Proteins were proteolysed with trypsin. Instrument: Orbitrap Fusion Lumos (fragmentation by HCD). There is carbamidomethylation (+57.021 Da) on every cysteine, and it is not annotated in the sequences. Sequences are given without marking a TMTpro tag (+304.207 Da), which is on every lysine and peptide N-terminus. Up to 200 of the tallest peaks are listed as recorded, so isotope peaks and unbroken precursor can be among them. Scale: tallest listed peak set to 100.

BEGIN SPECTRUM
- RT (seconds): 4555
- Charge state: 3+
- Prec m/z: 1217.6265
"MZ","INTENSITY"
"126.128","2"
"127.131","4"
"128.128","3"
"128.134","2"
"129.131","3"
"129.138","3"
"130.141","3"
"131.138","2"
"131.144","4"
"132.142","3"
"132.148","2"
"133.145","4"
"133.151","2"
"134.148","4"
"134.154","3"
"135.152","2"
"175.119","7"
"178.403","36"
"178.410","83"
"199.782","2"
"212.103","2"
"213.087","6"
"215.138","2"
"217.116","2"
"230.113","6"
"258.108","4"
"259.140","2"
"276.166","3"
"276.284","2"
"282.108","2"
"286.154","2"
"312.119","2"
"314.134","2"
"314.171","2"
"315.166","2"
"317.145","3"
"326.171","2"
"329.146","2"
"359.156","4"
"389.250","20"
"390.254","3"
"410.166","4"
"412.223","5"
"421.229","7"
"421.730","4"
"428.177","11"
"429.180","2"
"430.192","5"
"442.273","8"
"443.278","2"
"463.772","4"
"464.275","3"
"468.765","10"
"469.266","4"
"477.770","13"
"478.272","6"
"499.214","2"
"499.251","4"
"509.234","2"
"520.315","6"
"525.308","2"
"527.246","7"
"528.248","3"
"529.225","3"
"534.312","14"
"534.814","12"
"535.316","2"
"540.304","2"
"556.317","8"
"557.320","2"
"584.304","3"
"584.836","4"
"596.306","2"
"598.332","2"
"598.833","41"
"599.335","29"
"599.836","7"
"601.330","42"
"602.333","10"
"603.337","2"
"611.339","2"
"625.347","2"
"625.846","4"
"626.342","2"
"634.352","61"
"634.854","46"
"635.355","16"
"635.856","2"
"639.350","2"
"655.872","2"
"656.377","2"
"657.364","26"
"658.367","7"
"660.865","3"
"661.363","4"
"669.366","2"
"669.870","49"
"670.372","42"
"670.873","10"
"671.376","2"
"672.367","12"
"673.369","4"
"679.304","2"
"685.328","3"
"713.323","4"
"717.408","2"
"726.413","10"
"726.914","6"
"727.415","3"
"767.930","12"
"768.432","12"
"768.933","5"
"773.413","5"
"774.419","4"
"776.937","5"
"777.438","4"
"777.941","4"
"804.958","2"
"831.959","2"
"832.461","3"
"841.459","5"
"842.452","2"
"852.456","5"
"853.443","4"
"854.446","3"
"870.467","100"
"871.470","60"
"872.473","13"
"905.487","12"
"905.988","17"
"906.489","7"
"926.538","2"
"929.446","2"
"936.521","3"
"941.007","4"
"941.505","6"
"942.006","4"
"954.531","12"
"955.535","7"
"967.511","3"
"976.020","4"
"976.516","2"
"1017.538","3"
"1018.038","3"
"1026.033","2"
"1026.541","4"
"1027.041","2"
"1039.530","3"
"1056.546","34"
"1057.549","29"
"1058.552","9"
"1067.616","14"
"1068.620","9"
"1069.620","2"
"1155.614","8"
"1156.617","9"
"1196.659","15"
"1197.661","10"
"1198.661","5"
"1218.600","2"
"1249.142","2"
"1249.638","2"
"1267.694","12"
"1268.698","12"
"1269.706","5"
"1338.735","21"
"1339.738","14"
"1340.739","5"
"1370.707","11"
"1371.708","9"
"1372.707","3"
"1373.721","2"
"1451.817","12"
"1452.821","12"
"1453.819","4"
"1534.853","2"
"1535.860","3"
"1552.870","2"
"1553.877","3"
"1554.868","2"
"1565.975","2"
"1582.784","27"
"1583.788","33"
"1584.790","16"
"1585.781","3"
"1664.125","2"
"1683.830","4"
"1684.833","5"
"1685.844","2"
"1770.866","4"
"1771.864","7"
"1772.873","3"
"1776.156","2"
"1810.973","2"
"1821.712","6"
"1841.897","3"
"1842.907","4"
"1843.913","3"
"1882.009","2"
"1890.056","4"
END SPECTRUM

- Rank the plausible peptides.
  - HNTPSLLEAALTQEASTPDSQVWPTAPDITR, probability 99%

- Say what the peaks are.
  126.128 (reporter ion), 127.131 (reporter ion), 128.128 (reporter ion), 128.134 (reporter ion), 129.131 (reporter ion), 129.138 (reporter ion), 130.141 (reporter ion), 131.138 (reporter ion), 131.144 (reporter ion), 132.142 (reporter ion), 132.148 (reporter ion), 133.145 (reporter ion), 133.151 (reporter ion), 134.148 (reporter ion), 134.154 (reporter ion), 135.152 (reporter ion), 175.119 (y_1), 212.103 (internal-TQ-H2O), 213.087 (internal-PD), 215.138 (internal-LT), 230.113 (internal-TQ), 258.108 (internal-QE), 259.140 (y_2-NH3), 276.166 (y_2), 286.154 (internal-VW), 314.134 (internal-TPD), 314.171 (internal-LEA), 315.166 (internal-SQV), 326.171 (internal-PDI), 329.146 (internal-QEA), 359.156 (internal-TQE), 389.250 (y_3), 390.254 (y_3 13C), 412.223 (b_5-H2O²⁺), 421.229 (b_5²⁺), 421.730 (b_5²⁺ 13C), 428.177 (internal-PDSQ), 429.180 (internal-PDSQ 13C), 430.192 (internal-TQEA), 442.273 (b_1), 443.278 (b_1 13C), 468.765 (b_6-H2O²⁺), 469.266 (b_6-H2O²⁺ 13C), 477.770 (b_6²⁺), 478.272 (b_6²⁺ 13C), 525.308 (b_7-H2O²⁺), 527.246 (internal-PDSQV), 528.248 (internal-PDSQV 13C), 534.312 (b_7²⁺), 534.814 (b_7²⁺ 13C), 535.316 (b_7²⁺ 13C2), 540.304 (internal-PSLLE), 556.317 (b_2), 557.320 (b_2 13C), 584.304 (y_5-NH3), 598.833 (b_8²⁺), 599.335 (b_8²⁺ 13C), 599.836 (b_8²⁺ 13C2), 601.330 (y_5), 602.333 (y_5 13C), 603.337 (y_5 13C2), 611.339 (internal-PSLLEA), 625.347 (b_9-H2O²⁺), 634.352 (b_9²⁺), 634.854 (b_9²⁺ 13C), 635.355 (b_9²⁺ 13C2), 635.856 (b_9²⁺ 13C3), 639.350 (b_3-H2O), 657.364 (b_3), 658.367 (b_3 13C), 660.865 (b_10-H2O²⁺), 661.363 (b_10-NH3²⁺), 669.870 (b_10²⁺), 670.372 (b_10²⁺ 13C), 670.873 (b_10²⁺ 13C2), 671.376 (b_10²⁺ 13C3), 672.367 (y_6), 673.369 (y_6 13C), 713.323 (internal-PDSQVW), 717.408 (b_11-H2O²⁺), 726.413 (b_11²⁺), 726.914 (b_11²⁺ 13C), 727.415 (b_11²⁺ 13C2), 767.930 (b_12-H2O²⁺), 768.432 (b_12-H2O²⁺ 13C), 768.933 (b_12-H2O²⁺ 13C2), 773.413 (y_7), 774.419 (y_7 13C), 776.937 (b_12²⁺), 777.438 (b_12²⁺ 13C), 777.941 (b_12²⁺ 13C2), 831.959 (b_13-H2O²⁺), 832.461 (b_13-H2O²⁺ 13C), 852.456 (y_8-H2O), 853.443 (y_8-NH3), 854.446 (y_8-NH3 13C), 870.467 (y_8), 871.470 (y_8 13C), 872.473 (y_8 13C2), 905.487 (b_14²⁺), 905.988 (b_14²⁺ 13C), 906.489 (b_14²⁺ 13C2), 926.538 (a_6), 936.521 (b_6-H2O), 941.007 (b_15²⁺), 941.505 (b_15²⁺ 13C), 942.006 (b_15²⁺ 13C2), 954.531 (b_6), 955.535 (b_6 13C), 1026.033 (b_17-H2O²⁺), 1026.541 (b_17-NH3²⁺), 1027.041 (b_17-NH3²⁺ 13C), 1056.546 (y_9), 1057.549 (y_9 13C), 1058.552 (y_9 13C2), 1067.616 (b_7), 1068.620 (b_7 13C), 1069.620 (b_7 13C2), 1155.614 (y_10), 1156.617 (y_10 13C), 1196.659 (b_8), 1197.661 (b_8 13C), 1198.661 (b_8 13C2), 1267.694 (b_9), 1268.698 (b_9 13C), 1269.706 (b_9 13C2), 1338.735 (b_10), 1339.738 (b_10 13C), 1340.739 (b_10 13C2), 1370.707 (y_12), 1371.708 (y_12 13C), 1372.707 (y_12 13C2), 1373.721 (y_12 13C3), 1451.817 (b_11), 1452.821 (b_11 13C), 1453.819 (b_11 13C2), 1534.853 (b_12-H2O), 1535.860 (b_12-H2O 13C), 1552.870 (b_12), 1553.877 (b_12 13C), 1554.868 (b_12 13C2), 1582.784 (y_14), 1583.788 (y_14 13C), 1584.790 (y_14 13C2), 1585.781 (y_14 13C3), 1683.830 (y_15), 1684.833 (y_15 13C), 1685.844 (y_15 13C2), 1770.866 (y_16), 1771.864 (y_16 13C), 1772.873 (y_16 13C2), 1841.897 (y_17), 1842.907 (y_17 13C), 1843.913 (y_17 13C2)

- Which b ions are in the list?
  b1, b2, b3, b5, b6, b7, b8, b9, b10, b11, b12, b14 and b15.